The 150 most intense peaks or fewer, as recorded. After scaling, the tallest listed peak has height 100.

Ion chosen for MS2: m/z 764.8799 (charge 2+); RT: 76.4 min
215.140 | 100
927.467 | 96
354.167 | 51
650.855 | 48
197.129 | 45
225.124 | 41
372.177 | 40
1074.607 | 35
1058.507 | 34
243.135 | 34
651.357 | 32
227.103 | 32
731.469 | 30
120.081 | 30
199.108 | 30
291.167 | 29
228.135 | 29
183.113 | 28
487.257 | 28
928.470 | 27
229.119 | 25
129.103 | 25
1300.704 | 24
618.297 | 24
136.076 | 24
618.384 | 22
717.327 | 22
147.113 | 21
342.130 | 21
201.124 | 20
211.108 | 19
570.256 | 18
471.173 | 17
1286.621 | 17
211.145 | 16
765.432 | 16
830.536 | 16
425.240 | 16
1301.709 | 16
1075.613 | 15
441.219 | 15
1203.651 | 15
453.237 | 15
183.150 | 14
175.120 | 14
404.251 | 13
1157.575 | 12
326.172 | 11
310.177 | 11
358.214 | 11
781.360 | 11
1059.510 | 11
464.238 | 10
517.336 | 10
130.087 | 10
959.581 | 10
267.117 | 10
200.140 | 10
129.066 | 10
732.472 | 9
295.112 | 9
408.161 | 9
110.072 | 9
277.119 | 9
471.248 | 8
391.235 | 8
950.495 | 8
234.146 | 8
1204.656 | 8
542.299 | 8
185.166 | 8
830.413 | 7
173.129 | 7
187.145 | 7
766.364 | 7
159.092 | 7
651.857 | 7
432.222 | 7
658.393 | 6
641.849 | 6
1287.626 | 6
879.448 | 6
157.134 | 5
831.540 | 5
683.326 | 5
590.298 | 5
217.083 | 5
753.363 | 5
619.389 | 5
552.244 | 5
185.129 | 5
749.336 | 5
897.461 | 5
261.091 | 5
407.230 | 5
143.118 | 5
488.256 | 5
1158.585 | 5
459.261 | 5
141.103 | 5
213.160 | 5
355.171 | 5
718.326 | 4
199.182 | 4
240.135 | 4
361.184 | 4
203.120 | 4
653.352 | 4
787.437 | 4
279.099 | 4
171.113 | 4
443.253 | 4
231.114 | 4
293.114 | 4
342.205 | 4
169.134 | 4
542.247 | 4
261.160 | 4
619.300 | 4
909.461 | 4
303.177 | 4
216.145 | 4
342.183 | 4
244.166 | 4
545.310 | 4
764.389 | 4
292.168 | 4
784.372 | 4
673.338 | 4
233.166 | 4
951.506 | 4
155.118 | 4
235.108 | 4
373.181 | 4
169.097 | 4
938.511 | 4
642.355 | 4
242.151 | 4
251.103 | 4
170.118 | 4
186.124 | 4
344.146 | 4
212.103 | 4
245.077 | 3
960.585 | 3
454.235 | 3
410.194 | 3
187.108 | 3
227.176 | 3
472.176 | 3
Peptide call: EIEVMPLFEMYK
Chance of being right: 0.99
Modifications: none
Molecular formula: C71H109N13O20S2
Precursor error: +6.5 ppm
Cleavages seen: 10 of 11
Precursor neutral mass: 1527.745 Da
Stretches of unproven order: E1-I2
Peak identities: 120.081 is imm. F; 129.103 is y(1)-18; 130.087 is y(1)-17; 136.076 is imm. Y; 147.113 is y(1); 215.140 is a(2); 216.145 is a(2) isotope; 225.124 is b(2)-18; 243.135 is b(2); 292.168 is y(2)-18; 310.177 is y(2); 342.183 is int. MPL; 342.205 is int. IEV; 354.167 is b(3)-18; 355.171 is b(3)-18 isotope; 358.214 is int. PLF; 372.177 is b(3); 373.181 is b(3) isotope; 408.161 is int. FEM; 441.219 is y(3); 443.253 is a(4); 453.237 is b(4)-18; 464.238 is y(7)^2+; 471.248 is b(4); 487.257 is int. PLFE; 488.256 is int. PLFE isotope; 570.256 is y(4); 618.297 is int. PLFEM; 619.300 is int. PLFEM isotope; 717.327 is y(5); 718.326 is y(5) isotope; 781.360 is int. PLFEMY; 830.413 is y(6); 909.461 is y(7)-18; 927.467 is y(7); 928.470 is y(7) isotope; 1058.507 is y(8); 1059.510 is y(8) isotope; 1157.575 is y(9); 1158.585 is y(9) isotope; 1286.621 is y(10); 1287.626 is y(10) isotope

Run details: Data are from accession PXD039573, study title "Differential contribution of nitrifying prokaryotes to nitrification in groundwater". Recorded for this sample: material: groundwater filter biomass (0.2 µm); setting: karstic carbonate rock aquifer groundwater; extract: phenol-chloroform protein extract, in-gel tryptic digest. The protein sample was treated with trypsin for digestion. Acquisition details: instrument Q Exactive HF, fragmentation HCD.